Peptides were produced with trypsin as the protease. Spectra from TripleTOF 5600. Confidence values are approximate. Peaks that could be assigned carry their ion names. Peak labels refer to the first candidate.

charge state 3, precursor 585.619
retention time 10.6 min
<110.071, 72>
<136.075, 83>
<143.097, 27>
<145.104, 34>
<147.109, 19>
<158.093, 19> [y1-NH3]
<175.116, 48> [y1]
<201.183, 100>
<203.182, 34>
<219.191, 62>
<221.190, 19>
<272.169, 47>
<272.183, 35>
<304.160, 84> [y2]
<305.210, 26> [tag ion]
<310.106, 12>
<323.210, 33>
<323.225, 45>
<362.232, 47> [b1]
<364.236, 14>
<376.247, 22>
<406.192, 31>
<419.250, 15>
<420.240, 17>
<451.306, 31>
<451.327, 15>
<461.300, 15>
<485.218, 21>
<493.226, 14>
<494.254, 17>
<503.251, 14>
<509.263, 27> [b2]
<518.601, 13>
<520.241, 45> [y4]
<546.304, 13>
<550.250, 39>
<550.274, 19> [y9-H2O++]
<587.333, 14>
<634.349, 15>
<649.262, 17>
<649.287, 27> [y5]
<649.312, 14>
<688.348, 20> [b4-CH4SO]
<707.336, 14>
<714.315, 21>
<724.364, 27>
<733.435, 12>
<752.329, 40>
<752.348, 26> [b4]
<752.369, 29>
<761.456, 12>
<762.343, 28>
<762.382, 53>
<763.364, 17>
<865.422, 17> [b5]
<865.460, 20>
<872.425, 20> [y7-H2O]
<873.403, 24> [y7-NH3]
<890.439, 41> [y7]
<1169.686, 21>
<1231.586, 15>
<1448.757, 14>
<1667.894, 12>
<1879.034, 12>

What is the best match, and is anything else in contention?
(+304.21)-GM(+15.99)ENLQLETDER
Match probability: 0.99

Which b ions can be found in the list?
b1, b2, b4 and b5.

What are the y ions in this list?
y1, y2, y4, y5 and y7.

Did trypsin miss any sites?
Missed cleavages: none.